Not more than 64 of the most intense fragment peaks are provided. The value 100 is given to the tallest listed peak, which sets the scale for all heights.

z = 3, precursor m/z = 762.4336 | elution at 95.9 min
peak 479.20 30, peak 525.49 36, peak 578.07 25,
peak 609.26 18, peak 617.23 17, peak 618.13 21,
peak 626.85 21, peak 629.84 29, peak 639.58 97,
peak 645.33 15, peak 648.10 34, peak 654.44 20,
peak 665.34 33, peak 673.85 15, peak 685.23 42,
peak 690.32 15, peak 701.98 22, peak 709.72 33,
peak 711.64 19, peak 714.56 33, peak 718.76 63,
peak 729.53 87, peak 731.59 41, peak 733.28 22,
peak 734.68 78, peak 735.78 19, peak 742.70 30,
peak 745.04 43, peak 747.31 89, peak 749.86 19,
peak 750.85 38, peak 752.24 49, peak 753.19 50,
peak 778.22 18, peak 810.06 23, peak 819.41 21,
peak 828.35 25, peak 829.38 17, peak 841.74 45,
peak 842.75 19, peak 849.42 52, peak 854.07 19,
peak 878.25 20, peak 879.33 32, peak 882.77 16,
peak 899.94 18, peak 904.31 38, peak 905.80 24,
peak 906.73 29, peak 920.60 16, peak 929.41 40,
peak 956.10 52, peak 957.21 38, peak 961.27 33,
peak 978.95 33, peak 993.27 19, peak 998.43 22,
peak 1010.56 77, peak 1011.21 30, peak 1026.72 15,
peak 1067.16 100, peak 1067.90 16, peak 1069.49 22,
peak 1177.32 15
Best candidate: NTLVTEAVQAPQLAAEAVNVIK(+6.02)
Confidence: high
Other possibilities: -
Modified residues: a heavy SILAC label on K22 | Formula: C94[13C]6H171N27O33 | Monoisotopic mass: 2284.2734 Da | Explained intensity: 36% | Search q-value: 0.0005 | Precursor neutral mass: 2284.279 Da | Residues the ladder does not order: N1-L3, E6-V8, P11-Q12, L13-A14, E16-V18
Assigned peaks: {"479.20": "y4+", "778.22": "y7+ +EAV", "849.42": "y8+ +A", "629.84": "y12++", "665.34": "y13++ +A", "729.53": "y14++ +Q", "879.33": "y17++ +EAV", "929.41": "y18++ +T", "978.95": "y19++ +V", "828.35": "b8+", "626.85": "b12++", "718.76": "b14++ +LA", "904.31": "b18++", "961.27": "b19++ +N", "1010.56": "b20++ +V", "1067.16": "b21++ +I", "810.06": "b16-H2O++", "920.60": "y9+ or y18-H2O++", "829.38": "b8+ isotope"}

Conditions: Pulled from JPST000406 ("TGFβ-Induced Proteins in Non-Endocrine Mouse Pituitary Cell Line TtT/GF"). The biological material was derived from Mus musculus. Recorded for this sample: strain: TtT/GF; material: cultured cells; silac mix: vehicle (light) and TGFβ (heavy); fraction: fraction 4. The protease here was trypsin. The instrument in this experiment was LTQ Orbitrap. Low-resolution MS/MS; allow 0.5 m/z on fragment masses.